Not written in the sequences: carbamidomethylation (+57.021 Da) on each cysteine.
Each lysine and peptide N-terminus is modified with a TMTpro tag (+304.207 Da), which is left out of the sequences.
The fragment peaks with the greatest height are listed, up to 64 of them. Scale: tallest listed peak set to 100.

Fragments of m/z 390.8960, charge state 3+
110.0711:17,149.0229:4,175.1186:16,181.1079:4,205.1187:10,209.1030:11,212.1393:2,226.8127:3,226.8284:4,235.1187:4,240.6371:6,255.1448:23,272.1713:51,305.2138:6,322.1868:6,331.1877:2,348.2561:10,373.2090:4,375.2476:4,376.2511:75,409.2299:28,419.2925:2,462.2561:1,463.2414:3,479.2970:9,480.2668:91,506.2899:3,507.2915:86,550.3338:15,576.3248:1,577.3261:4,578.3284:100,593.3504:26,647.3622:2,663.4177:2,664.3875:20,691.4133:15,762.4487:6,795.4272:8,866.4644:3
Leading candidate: AMAIAHPR
Confidence: 50%
Not ruled out: AMALAHPR (50%)
Peak assignments for the first candidate:
ion	m/z
y1	175.1186
y2	272.1713
y3	409.2299
y3(2+)	205.1187
y4	480.2668
y4(2+)	240.6371
y5	593.3504
y6	664.3875
y7	795.4272
b1	376.2511
b2	507.2915
b3	578.3284
b4	691.4133
b5	762.4487
y2-17	255.1448
y4-18	462.2561
y4-17	463.2414
y5-17	576.3248
y6-17	647.3622
a1	348.2561
a2	479.2970
a3	550.3338
a4	663.4177
int(AH-28)	181.1079
int(AH)	209.1030
int(HP)	235.1187
int(IAH)	322.1868
immonium H	110.0711
cleaved tag	305.2138

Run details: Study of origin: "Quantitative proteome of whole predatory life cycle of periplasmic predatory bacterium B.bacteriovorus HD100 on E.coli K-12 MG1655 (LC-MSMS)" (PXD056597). The sample under study is from Bdellovibrio bacteriovorus HD100. Sample details: strain: HD100 and K-12 MG1655; material: cell pellet; genotype: wild type; medium: Ca/HEPES buffer. For digestion, trypsin was used. Spectrometer: Orbitrap Fusion Lumos.